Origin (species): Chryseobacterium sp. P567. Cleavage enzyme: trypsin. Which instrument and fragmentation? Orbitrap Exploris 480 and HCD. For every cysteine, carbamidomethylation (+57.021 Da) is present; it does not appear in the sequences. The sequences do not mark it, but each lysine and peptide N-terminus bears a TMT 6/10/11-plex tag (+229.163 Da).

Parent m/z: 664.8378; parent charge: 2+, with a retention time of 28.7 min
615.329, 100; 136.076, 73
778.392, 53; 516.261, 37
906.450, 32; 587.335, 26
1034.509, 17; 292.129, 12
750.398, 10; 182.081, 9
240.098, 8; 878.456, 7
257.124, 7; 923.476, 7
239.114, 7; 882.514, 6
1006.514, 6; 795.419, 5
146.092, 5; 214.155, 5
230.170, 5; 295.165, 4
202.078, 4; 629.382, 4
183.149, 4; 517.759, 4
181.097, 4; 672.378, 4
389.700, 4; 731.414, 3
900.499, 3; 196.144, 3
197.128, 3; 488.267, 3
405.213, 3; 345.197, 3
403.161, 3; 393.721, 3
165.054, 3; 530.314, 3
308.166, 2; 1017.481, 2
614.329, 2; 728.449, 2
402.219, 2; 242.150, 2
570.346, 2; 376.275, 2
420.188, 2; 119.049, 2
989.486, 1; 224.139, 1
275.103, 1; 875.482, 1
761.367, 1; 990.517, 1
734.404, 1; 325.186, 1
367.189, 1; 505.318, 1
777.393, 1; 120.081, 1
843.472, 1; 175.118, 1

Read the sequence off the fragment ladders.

A neutral mass of 1327.661 Da follows from the precursor at m/z 664.8378 with charge 2+.

Starting from a proton (1.007), the b series reads from the N-terminus:
b1 345.197: +344.190 = D with the terminal +229.16
b2 402.219: +57.022 = G
b3 516.261: +114.042 = N
b4 615.329: +99.068 = V
b5 778.392: +163.063 = Y
b6 906.450: +128.058 = Q
b7 1034.509: +128.059 = Q
MH+ less water exceeds the last b ion by 276.15, corresponding to possibly L/I + Y

The steps fix DGNVYQQ[276.15], where a mass stands for residues that they leave open.

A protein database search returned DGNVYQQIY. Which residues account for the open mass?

276.15 = IY (calculated 276.147)
Its calculated mass is 1327.661 Da, and the precursor gives 1327.661.

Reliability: 0.99
Fragment assignments:
182.081,y1
295.165,y2
345.197,b1
402.219,b2
516.261,b3
615.329,b4
778.392,b5
906.450,b6
1034.509,b7
405.213,y3-H2O
761.367,b5-NH3
1017.481,b7-NH3
488.267,a3
587.335,a4
750.398,a5
878.456,a6
1006.514,a7
214.155,int(QI-CO)
242.150,int(QI)
257.124,int(QQ)
292.129,int(YQ)
420.188,int(YQQ)
136.076,imm Y
230.170,intact tag